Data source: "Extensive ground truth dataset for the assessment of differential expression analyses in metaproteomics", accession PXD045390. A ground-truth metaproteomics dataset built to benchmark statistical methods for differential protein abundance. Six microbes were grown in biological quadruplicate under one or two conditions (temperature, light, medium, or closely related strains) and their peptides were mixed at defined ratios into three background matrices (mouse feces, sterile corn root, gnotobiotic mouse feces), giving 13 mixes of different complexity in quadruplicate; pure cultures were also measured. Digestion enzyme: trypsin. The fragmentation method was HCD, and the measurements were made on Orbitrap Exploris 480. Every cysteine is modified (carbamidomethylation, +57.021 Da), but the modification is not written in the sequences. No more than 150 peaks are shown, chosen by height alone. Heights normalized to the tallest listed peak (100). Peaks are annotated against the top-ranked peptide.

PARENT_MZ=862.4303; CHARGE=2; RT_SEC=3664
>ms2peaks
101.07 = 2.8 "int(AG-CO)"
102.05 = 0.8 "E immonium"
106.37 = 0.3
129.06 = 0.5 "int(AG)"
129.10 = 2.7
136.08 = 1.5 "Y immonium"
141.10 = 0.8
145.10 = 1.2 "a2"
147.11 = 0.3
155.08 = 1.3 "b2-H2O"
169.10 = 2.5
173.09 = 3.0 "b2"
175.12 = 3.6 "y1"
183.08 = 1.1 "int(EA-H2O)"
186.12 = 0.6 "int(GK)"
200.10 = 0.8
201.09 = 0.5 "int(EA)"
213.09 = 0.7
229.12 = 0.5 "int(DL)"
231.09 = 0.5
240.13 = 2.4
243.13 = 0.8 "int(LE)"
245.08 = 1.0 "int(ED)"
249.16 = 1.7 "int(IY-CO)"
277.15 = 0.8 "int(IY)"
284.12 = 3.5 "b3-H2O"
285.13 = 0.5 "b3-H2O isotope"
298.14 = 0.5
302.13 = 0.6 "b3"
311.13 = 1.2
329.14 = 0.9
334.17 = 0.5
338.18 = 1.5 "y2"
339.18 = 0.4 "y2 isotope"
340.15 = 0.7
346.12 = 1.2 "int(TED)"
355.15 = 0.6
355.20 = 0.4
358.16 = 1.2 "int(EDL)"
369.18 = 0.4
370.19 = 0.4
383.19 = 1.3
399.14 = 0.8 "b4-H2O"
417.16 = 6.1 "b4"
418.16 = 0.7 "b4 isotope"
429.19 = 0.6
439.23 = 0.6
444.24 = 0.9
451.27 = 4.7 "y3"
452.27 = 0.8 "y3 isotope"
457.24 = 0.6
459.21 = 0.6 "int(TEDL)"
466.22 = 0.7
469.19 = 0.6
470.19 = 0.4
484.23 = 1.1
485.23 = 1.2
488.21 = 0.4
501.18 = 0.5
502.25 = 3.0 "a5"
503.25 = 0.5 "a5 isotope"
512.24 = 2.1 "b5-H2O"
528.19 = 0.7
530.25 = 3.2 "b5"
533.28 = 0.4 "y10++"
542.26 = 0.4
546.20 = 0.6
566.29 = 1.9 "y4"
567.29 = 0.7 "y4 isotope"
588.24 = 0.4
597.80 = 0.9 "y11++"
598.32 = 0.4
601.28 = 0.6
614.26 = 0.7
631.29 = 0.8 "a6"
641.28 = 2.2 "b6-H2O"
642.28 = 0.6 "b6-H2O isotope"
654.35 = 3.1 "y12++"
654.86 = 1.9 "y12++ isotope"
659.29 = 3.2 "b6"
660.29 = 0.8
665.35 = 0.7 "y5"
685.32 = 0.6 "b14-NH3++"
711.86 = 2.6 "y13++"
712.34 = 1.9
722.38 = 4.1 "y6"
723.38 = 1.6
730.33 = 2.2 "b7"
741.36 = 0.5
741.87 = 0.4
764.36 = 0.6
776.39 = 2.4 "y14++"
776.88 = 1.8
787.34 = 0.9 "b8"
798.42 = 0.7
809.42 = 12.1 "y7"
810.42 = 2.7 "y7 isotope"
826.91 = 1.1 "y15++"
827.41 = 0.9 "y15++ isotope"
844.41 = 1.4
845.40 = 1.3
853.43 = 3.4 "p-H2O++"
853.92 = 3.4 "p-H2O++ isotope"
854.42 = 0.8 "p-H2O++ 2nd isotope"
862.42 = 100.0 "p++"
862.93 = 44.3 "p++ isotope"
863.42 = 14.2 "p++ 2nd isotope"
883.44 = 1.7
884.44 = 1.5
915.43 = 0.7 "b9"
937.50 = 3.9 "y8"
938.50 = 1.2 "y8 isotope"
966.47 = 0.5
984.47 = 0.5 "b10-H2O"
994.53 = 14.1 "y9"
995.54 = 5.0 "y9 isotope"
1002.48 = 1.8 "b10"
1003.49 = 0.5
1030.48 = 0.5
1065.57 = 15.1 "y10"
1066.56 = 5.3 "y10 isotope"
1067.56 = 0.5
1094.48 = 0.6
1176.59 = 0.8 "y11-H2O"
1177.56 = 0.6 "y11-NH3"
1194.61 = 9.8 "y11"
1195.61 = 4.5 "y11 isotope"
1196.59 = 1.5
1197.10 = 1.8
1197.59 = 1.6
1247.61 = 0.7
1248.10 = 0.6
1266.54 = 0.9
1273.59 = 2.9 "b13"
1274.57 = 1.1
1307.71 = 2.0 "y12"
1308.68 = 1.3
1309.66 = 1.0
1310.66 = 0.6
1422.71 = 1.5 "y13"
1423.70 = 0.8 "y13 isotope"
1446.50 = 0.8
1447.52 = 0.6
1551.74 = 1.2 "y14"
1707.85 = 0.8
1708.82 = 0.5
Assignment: ATEDLEAGKSGVDIYR, very strong, 99%
Modifications: none; Elemental formula: C73H118N20O28; Monoisotopic mass: 1722.8424 Da; Mass error: +2.1 ppm; Intensity explained: 85%; Backbone bonds with an ion: 15 of 15; Observed mass: 1722.846 Da; Order not shown by the fragments: none